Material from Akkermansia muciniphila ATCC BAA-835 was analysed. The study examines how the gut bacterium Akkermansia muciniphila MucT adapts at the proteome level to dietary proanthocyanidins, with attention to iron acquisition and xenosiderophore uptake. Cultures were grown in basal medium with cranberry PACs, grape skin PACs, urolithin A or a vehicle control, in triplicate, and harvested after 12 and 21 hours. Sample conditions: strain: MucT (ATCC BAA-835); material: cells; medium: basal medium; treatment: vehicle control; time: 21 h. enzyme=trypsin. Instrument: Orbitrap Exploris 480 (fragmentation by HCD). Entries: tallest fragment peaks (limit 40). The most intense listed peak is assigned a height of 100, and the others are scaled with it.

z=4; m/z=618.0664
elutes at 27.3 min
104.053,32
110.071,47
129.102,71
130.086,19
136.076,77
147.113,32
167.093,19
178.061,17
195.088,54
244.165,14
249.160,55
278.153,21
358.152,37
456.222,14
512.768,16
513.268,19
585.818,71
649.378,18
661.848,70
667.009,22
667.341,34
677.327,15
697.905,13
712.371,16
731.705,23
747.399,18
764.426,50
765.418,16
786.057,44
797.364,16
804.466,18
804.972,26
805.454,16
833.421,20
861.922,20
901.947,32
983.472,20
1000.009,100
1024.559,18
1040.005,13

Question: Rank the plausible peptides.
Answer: LYGHPVHDIDQRQYLNELMK
Assignment confidence: 0.99

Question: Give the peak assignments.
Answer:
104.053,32 immonium M
110.071,47 immonium H
129.102,71 y1-H2O
130.086,19 y1-NH3
136.076,77 immonium Y
147.113,32 y1
167.093,19 int(GH-CO)
178.061,17 ?
195.088,54 int(GH)
244.165,14 ?
249.160,55 a2
278.153,21 y2
358.152,37 int(YGH)
456.222,14 ?
512.768,16 ?
513.268,19 ?
585.818,71 ?
649.378,18 ?
661.848,70 y10++
667.009,22 y16+++
667.341,34 y16+++ iso1
677.327,15 int(PVHDID)
697.905,13 ?
712.371,16 ?
731.705,23 y18+++
747.399,18 y6
764.426,50 ?
765.418,16 ?
786.057,44 y19+++
797.364,16 ?
804.466,18 ?
804.972,26 ?
805.454,16 ?
833.421,20 y13++
861.922,20 b14++
901.947,32 y14++
983.472,20 ?
1000.009,100 y16++
1024.559,18 ?
1040.005,13 b17++

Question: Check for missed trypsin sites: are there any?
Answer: The missed-cleavage count is 1, with no cut after R12.

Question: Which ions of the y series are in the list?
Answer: y1, y2, y6, y10, y13, y14, y16, y18 and y19.